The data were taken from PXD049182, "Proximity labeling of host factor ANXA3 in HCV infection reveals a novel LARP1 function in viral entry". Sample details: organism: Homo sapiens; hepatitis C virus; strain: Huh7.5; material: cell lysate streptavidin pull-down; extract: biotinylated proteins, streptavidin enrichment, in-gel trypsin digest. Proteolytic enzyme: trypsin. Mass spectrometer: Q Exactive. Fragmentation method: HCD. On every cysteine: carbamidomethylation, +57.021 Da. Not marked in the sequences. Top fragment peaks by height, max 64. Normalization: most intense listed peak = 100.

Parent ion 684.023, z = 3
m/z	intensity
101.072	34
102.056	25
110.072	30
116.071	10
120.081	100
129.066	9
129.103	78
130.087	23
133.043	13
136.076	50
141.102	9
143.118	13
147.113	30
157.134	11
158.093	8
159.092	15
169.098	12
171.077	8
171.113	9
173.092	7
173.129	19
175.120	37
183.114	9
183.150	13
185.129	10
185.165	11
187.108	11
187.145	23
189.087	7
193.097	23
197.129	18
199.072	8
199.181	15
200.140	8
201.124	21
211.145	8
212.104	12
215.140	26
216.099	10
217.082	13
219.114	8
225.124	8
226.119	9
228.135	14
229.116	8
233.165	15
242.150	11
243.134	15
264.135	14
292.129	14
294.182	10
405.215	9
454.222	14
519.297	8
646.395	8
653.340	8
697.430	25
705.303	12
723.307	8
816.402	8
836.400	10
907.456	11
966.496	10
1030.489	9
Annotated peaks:
101.072	imm. Q
129.103	y1-H2O
130.087	y1-NH3
133.043	imm. C(cam)
136.076	imm. Y
147.113	y1
183.150	a2
211.145	b2
646.395	b6
653.340	y5
816.402	y6
966.496	y8-CH4SO
1030.489	y8
Putative IDs:
* LPQPPICTIDVYM(ox)IM(ox)VK	90%
Chemical formula: C92H152N20O26S3
Explained intensity: 28%
Precursor neutral mass: 2049.047 Da